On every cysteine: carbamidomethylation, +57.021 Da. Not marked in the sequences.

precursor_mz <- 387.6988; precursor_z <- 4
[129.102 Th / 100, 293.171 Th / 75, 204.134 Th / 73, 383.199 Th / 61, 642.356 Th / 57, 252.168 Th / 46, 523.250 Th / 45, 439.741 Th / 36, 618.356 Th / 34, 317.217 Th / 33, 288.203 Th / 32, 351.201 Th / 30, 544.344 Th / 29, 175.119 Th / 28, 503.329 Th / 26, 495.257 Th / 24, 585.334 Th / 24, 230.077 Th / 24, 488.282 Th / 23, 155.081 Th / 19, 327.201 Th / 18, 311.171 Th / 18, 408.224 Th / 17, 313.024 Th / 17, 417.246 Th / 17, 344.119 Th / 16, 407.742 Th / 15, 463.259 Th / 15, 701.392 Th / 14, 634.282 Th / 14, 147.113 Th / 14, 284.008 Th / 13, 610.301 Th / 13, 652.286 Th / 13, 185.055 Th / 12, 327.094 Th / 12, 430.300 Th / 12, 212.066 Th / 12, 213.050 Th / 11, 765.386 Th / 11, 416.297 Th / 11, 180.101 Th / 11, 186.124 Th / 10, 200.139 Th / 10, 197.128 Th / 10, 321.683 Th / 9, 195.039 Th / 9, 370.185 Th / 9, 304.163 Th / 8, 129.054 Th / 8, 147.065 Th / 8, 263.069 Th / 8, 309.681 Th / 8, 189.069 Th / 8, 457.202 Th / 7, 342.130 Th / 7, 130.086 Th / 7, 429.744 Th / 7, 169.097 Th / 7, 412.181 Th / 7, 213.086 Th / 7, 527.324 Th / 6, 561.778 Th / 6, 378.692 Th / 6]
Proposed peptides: {"EAKPDELM[+15.9949]DSKLR": "moderate, 80%", "EAKPEDLM[+15.9949]DSKLR": "very weak, 15%"}
Fragment matches (top candidate):
[129.102 Th / 100 ?, 293.171 Th / 75 ?, 204.134 Th / 73 ?, 383.199 Th / 61 y6^2+, 642.356 Th / 57 ?, 252.168 Th / 46 y4^2+, 523.250 Th / 45 b5-H2O, 439.741 Th / 36 y7^2+, 618.356 Th / 34 y5, 317.217 Th / 33 ?, 288.203 Th / 32 y2, 351.201 Th / 30 y6-CH4SO^2+, 544.344 Th / 29 ?, 175.119 Th / 28 y1, 503.329 Th / 26 y4, 495.257 Th / 24 y8-H2O^2+, 585.334 Th / 24 ?, 230.077 Th / 24 ?, 488.282 Th / 23 ?, 155.081 Th / 19 ?, 327.201 Th / 18 ?, 311.171 Th / 18 b3-H2O, 408.224 Th / 17 b4-H2O, 313.024 Th / 17 ?, 417.246 Th / 17 ?, 344.119 Th / 16 ?, 407.742 Th / 15 y7-CH4SO^2+, 463.259 Th / 15 ?, 701.392 Th / 14 y6-CH4SO, 634.282 Th / 14 ?, 147.113 Th / 14 ?, 284.008 Th / 13 ?, 610.301 Th / 13 y10^2+, 652.286 Th / 13 b6-H2O, 185.055 Th / 12 ?, 327.094 Th / 12 ?, 430.300 Th / 12 ?, 212.066 Th / 12 ?, 213.050 Th / 11 ?, 765.386 Th / 11 y6, 416.297 Th / 11 y3, 180.101 Th / 11 ?, 186.124 Th / 10 ?, 200.139 Th / 10 y3-NH3^2+, 197.128 Th / 10 ?, 321.683 Th / 9 ?, 195.039 Th / 9 ?, 370.185 Th / 9 ?, 304.163 Th / 8 ?, 129.054 Th / 8 ?, 147.065 Th / 8 ?, 263.069 Th / 8 ?, 309.681 Th / 8 y5^2+, 189.069 Th / 8 ?, 457.202 Th / 7 b8-NH3^2+, 342.130 Th / 7 internal PDE, 130.086 Th / 7 ?, 429.744 Th / 7 ?, 169.097 Th / 7 ?, 412.181 Th / 7 ?, 213.086 Th / 7 ?, 527.324 Th / 6 ?, 561.778 Th / 6 y9^2+, 378.692 Th / 6 ?]

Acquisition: The sample under study is from Homo sapiens. Proteins were digested with trypsin. Fragmentation method: HCD.